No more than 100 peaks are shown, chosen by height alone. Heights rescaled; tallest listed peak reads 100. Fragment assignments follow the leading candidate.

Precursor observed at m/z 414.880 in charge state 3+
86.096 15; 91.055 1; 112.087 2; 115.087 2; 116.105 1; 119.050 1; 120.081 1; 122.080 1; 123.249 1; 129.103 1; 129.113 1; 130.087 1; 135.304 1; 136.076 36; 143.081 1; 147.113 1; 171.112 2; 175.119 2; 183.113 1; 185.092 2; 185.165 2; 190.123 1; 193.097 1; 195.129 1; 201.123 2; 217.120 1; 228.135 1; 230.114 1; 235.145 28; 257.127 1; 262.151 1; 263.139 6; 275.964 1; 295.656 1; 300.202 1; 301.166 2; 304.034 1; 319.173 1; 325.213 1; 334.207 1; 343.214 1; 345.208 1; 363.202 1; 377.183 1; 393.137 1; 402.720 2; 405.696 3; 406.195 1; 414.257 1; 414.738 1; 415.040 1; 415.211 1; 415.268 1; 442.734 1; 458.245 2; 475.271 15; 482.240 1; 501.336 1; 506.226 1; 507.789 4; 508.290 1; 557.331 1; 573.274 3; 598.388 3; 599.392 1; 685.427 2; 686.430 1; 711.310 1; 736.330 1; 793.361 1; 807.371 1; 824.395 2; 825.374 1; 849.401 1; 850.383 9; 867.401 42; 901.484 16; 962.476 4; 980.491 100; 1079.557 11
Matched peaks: 175.119 (y_1), 262.151 (y_2), 475.271 (y_4), 295.656 (y_5++), 377.183 (y_6++), 405.696 (y_7++), 867.401 (y_8), 980.491 (y_9), 1079.557 (y_10), 263.139 (b_2), 825.374 (b_8), 458.245 (y_4-NH3), 573.274 (y_5-NH3), 736.330 (y_6-NH3), 793.361 (y_7-NH3), 849.401 (y_8-H2O), 850.383 (y_8-NH3), 962.476 (y_9-H2O), 807.371 (b_8-H2O), 482.240 (b_9-H2O++), 235.145 (a_2), 171.112 (internal IG), 228.135 (internal IGG), 393.137 (internal GGYD), 86.096 (immonium L/I), 112.087 (immonium R-NH3), 129.113 (immonium R), 136.076 (immonium Y), 406.195 (y_7++ M+1)
Likeliest peptide: YVIGGYDGRSR (confidence 0.99)
Modifications: none | Molecular formula: C54H83N17O17 | Theoretical neutral mass: 1241.6153 Da | Matched intensity: 83% | Bonds covered: 10 of 10
Probable co-eluting peptide: AASPAVALK (2+, m/z 414.25): 143.081 (b_2), 147.113 (y_1), 230.114 (b_3), 501.336 (y_5), 598.388 (y_6), 685.427 (y_7)

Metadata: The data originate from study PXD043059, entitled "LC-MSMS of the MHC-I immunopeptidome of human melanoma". Derived from Homo sapiens. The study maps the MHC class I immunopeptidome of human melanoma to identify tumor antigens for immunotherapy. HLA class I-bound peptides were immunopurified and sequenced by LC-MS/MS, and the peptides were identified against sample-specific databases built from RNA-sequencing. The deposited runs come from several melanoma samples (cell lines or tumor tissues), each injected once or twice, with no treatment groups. Tissue or cell lysis in CHAPS buffer, MHC I immunoprecipitation with W6/32 antibody beads, acid elution, C18 stage-tip peptide isolation; nanoLC-MS/MS on Orbitrap (Q Exactive HF / HF-X), positive mode, data-dependent acquisition. Conditions of this sample: extract: MHC class I immunoprecipitated peptides. Was there a digestion step? No, the peptides were measured without protease treatment.